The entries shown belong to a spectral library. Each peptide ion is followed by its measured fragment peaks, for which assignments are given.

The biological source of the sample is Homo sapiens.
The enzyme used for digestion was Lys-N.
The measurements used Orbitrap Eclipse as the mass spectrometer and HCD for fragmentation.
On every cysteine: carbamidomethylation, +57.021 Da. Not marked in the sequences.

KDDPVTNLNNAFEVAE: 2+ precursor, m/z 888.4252
pic 120.080 / 91.2 "imm. F"
pic 121.929 / 9.4
pic 129.103 / 28.9
pic 132.102 / 11.4
pic 143.117 / 15.6 "internal VA-CO"
pic 148.061 / 32.1 "y1"
pic 169.135 / 9.0
pic 171.112 / 12.7 "internal VA"
pic 206.633 / 7.8
pic 219.096 / 45.3 "y2"
pic 229.015 / 24.3
pic 229.045 / 14.7
pic 277.119 / 28.7 "internal FE"
pic 282.146 / 10.5
pic 298.173 / 9.6
pic 318.164 / 19.2 "y3"
pic 359.158 / 13.1 "b3"
pic 376.186 / 13.8 "internal FEV"
pic 527.260 / 9.6
pic 547.270 / 9.8 "b10-H2O++"
pic 554.297 / 10.7
pic 555.278 / 31.5 "b5"
pic 556.274 / 44.8 "b10++"
pic 569.279 / 17.0
pic 577.806 / 10.4
pic 583.280 / 22.5 "b11-NH3++"
pic 591.787 / 100.0 "b11++"
pic 605.666 / 10.5
pic 656.320 / 14.0 "b6"
pic 721.343 / 22.9 "b13-NH3++"
pic 721.833 / 10.6
pic 729.846 / 13.9 "b13++"
pic 770.380 / 13.6 "b7"
pic 873.868 / 9.7
pic 883.453 / 16.2 "b8"
pic 955.494 / 9.5
pic 997.510 / 16.7 "b9"
pic 1111.543 / 17.9 "b10"
pic 1165.547 / 13.7 "b11-NH3"
pic 1182.573 / 69.4 "b11"
pic 1329.642 / 13.2 "b12"
pic 1458.694 / 45.1 "b13"
Confidence in the match: 99%